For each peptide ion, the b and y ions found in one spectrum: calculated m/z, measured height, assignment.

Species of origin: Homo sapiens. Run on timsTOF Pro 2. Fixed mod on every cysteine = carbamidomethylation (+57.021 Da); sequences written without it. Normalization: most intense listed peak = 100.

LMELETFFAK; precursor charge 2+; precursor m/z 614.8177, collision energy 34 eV
374.17 64 b3
613.33 51 y5
616.30 55 b5
717.35 43 b6
742.38 100 y6
855.46 41 y7
984.50 35 y8

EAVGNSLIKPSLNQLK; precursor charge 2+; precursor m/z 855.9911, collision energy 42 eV
502.30 74 y4
558.25 100 b6
784.42 94 b8
799.47 65 y7
912.51 58 b9
927.56 53 y8
1040.65 94 y9

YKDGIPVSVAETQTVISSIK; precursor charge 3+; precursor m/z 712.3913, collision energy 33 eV
347.23 53 y3
430.73 54 b8^2
434.26 69 y4
438.26 58 y8^2
480.26 65 b9^2
488.79 100 y9^2
515.78 53 b10^2
547.34 42 y5
577.30 61 b5
580.30 38 b11^2
646.41 33 y6
674.35 49 b6
681.88 41 y13^2
747.46 64 y7
773.42 28 b7
779.94 44 y15^2
860.45 54 b8
875.52 41 y8
959.52 55 b9
976.57 42 y9
1030.56 4 b10
1105.61 10 y10
1159.60 19 b11
1176.65 84 y11
1275.72 55 y12
1362.75 21 y13

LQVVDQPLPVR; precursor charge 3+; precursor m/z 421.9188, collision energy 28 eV
242.15 24 b2
274.19 23 y2
341.22 13 b3
371.24 100 y3
440.29 14 b4
484.32 13 y4
555.31 11 b5
581.38 23 y5
683.37 11 b6
824.46 6 y7
923.53 11 y8

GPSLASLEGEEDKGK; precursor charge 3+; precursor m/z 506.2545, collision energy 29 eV
242.11 30 b3
332.23 21 y3
353.17 47 y6^2
355.20 21 b4
381.69 37 y7^2
426.23 22 b5
446.21 30 y8^2
447.26 14 y4
502.75 23 y9^2
513.27 65 b6
546.26 81 y10^2
576.30 69 y5
581.78 92 y11^2
626.35 18 b7
638.33 34 y12^2
681.84 40 y13^2
705.34 19 y6
730.37 12 y14^2
755.39 27 b8
762.36 100 y7
891.41 51 y8
1004.49 68 y9
1091.52 46 y10
1162.56 16 y11

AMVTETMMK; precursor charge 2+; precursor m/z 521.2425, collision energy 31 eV
302.15 61 b3
510.24 80 y4
639.28 76 y5
740.33 100 y6
839.40 54 y7
895.37 80 b8
970.44 91 y8

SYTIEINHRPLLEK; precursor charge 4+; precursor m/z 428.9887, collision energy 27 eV
276.16 88 y2
352.15 58 b3
389.24 58 y3
503.79 96 y8^2
560.34 100 y9^2
624.86 79 y10^2
681.40 86 y11^2
755.48 65 y6
892.54 78 y7
1006.58 47 y8

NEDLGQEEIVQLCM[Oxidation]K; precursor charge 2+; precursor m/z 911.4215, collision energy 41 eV
359.12 80 b3
472.20 70 b4
567.26 100 y4
657.28 47 b6
695.32 81 y5
786.33 84 b7
794.39 56 y6
907.47 75 y7
915.37 67 b8
1028.45 64 b9
1036.52 84 y8
1293.62 42 y10
1368.66 49 b12